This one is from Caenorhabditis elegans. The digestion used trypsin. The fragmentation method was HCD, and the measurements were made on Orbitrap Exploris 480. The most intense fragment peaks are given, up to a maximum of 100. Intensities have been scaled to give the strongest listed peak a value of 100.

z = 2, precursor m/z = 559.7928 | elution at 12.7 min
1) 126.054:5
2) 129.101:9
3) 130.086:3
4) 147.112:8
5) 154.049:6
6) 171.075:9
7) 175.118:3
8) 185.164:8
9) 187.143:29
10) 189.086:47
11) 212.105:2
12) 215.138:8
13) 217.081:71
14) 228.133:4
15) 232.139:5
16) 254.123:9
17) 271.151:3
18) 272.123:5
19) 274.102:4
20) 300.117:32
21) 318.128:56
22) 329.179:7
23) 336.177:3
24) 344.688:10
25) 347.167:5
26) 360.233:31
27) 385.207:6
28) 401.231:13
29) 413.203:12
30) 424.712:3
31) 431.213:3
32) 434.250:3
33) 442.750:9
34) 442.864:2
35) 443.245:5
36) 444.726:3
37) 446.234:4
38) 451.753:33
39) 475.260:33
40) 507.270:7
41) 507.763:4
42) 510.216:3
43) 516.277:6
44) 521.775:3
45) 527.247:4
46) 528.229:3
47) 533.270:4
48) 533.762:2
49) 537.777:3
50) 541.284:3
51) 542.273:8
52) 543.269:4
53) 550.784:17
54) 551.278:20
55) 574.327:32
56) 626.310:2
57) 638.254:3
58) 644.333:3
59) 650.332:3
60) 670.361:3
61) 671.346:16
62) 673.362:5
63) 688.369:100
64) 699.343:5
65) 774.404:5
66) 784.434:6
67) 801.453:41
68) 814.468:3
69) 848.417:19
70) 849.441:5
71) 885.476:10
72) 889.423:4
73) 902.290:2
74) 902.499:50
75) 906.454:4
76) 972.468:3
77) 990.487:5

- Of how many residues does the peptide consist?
  Peptide length = 10 residues.

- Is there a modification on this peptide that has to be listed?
  No reportable modification.

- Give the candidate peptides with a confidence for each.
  {"SETLNVDGRK": "very high, 99%"}

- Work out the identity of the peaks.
  y6 = 688.37, b2 = 217.08, b3 = 318.13, y8 = 902.50, a2 = 189.09, y7 = 801.45, y8++ = 451.75, y4 = 475.26, b3-H2O = 300.12, y5 = 574.33, y3 = 360.23, int TL-CO = 187.14, parent-NH3++ = 551.28, parent-H2O++ = 550.78, y6-NH3 = 671.35, y7++ = 401.23, b4-H2O = 413.20, y6++ = 344.69, y8-NH3 = 885.48, y8-H2O++ = 442.75, y1-H2O = 129.10, int TL = 215.14, y1 = 147.11, y9-H2O++ = 507.27, int TLN = 329.18, y9++ = 516.28, y7-NH3 = 784.43, y8-NH3++ = 443.25, int VDG = 272.12, int LN = 228.13, y9-NH3++ = 507.76, b5-H2O = 527.25, b5-NH3 = 528.23, y6-H2O = 670.36, b9 = 972.47, y6-NH3++ = 336.18, b4 = 431.21, y1-NH3 = 130.09, b6-H2O = 626.31

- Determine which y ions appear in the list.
  y1, y3, y4, y5, y6, y7, y8 and y9.